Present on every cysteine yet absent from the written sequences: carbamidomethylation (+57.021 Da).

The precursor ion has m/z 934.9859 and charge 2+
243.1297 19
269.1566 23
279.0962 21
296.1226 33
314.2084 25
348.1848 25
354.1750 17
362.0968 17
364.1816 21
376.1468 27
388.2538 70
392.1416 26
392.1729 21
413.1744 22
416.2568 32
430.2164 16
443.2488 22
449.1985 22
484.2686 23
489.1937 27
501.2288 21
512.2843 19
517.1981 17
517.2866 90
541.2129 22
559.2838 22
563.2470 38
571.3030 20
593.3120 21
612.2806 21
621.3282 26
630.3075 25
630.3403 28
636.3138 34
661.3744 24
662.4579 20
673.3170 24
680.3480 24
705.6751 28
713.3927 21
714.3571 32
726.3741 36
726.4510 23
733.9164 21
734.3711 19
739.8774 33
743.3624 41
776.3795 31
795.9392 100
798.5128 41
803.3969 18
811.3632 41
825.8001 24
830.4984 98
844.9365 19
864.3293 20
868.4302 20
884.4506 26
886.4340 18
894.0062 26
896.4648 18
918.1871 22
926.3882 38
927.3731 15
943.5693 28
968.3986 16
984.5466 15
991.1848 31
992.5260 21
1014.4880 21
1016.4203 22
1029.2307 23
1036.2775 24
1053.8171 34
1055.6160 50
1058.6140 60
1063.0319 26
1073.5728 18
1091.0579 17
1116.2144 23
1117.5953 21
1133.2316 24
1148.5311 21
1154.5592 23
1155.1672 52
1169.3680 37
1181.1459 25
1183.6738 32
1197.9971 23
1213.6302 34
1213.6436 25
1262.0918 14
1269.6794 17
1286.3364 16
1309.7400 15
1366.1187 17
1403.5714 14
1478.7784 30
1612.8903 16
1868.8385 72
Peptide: YDLGGGTFDISILEIQK
Reliability: more likely than not, 70%
Other possibilities: none in contention
Neutral mass: 1867.957 Da
What each peak is: 795.9392 y15(2+), 830.4984 y7, 388.2538 y3, 1058.6140 y9, 811.3632 b8, 563.2470 b6, 926.3882 b9, 943.5693 y8, 314.2084 int. ISI, 726.4510 y6-17, 443.2488 int. SILE, 449.1985 b4, 279.0962 b2, 364.1816 a3, 844.9365 y16-17(2+)

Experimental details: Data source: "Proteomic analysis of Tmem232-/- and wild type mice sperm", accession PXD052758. Source species: Mus musculus. Sperm lysed in 8 M urea with protease inhibitors, sonicated, BCA-quantified, trypsin-digested, TMT-labelled; UPLC coupled to timsTOF Pro; MaxQuant search against UniProt mouse. Conditions of this sample: material: sperm from caudal epididymis; time: 8 weeks old; multiplexed genotypes: Tmem232 knockout and wild type. Digestion of the proteins employed trypsin. Measurements were performed with timsTOF Pro as the instrument. Fragment m/z values are singly charged equivalents where a charge could be assigned, and as recorded otherwise.